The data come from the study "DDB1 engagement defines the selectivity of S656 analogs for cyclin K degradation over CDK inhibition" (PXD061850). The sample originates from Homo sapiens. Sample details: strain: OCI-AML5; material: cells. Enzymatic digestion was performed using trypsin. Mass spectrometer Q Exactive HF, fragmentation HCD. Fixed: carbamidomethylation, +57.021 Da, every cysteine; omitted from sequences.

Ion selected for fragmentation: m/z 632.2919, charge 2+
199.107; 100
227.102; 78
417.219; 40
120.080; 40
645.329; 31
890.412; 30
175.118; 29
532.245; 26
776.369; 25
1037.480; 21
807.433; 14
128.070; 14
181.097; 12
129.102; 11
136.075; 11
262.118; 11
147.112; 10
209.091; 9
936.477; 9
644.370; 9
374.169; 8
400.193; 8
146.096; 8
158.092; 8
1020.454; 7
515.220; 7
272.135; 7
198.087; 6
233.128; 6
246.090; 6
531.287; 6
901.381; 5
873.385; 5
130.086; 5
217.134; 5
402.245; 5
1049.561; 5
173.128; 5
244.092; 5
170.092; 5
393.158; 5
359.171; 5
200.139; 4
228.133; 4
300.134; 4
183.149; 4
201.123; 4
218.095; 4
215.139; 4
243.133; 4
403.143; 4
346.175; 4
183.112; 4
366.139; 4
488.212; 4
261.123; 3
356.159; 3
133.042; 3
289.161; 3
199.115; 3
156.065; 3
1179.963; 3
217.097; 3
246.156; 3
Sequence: [+26.0157]-EAFNMIDQNR - very likely
Modified residues: an acetaldehyde adduct on the N-terminus; Matched intensity: 73%; Backbone bonds with an ion: 9 of 9; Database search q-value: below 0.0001
Assigned peaks: 175.118 -> y1, 289.161 -> y2, 417.219 -> y3, 532.245 -> y4, 645.329 -> y5, 776.369 -> y6, 890.412 -> y7, 1037.480 -> y8, 156.065 -> b1, 227.102 -> b2, 374.169 -> b3, 488.212 -> b4, 158.092 -> y1-NH3, 272.135 -> y2-NH3, 400.193 -> y3-NH3, 515.220 -> y4-NH3, 873.385 -> y7-NH3, 1020.454 -> y8-NH3, 209.091 -> b2-H2O, 356.159 -> b3-H2O, 128.070 -> a1, 199.107 -> a2, 346.175 -> a3, 218.095 -> internal NM-CO, 244.092 -> internal DQ, 246.090 -> internal NM, 262.118 -> internal FN, 359.171 -> internal NMI, 393.158 -> internal FNM, 120.080 -> immonium F